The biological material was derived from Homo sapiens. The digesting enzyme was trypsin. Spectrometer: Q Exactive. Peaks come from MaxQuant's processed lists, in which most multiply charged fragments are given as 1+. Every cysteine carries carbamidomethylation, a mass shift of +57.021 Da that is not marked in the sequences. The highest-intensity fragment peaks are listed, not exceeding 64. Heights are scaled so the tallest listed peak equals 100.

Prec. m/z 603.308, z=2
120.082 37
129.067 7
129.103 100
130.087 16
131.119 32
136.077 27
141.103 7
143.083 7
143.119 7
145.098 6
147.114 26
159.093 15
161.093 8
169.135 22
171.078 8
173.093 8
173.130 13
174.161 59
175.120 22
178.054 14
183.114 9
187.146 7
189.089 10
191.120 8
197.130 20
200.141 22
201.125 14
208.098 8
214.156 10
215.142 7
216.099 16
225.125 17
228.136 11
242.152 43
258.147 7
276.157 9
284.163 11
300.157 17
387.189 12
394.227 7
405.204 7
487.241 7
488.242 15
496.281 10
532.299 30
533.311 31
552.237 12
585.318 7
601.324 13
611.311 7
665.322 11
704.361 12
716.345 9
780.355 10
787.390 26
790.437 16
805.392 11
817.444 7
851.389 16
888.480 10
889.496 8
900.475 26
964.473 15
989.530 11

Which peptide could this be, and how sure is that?
IQIADLM[+15.9949]EEK
Confidence in the match: secure
Not ruled out: nothing close

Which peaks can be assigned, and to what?
147.114 is y1, 276.157 is y2, 405.204 is y3, 552.237 is y4, 665.322 is y5, 780.355 is y6, 851.389 is y7, 964.473 is y8, 242.152 is b2, 129.103 is y1-H2O, 130.087 is y1-NH3, 258.147 is y2-H2O, 387.189 is y3-H2O, 488.242 is y4-CH4SO, 601.324 is y5-CH4SO, 787.390 is y7-CH4SO, 900.475 is y8-CH4SO, 225.125 is b2-NH3, 214.156 is a2, 300.157 is internal IAD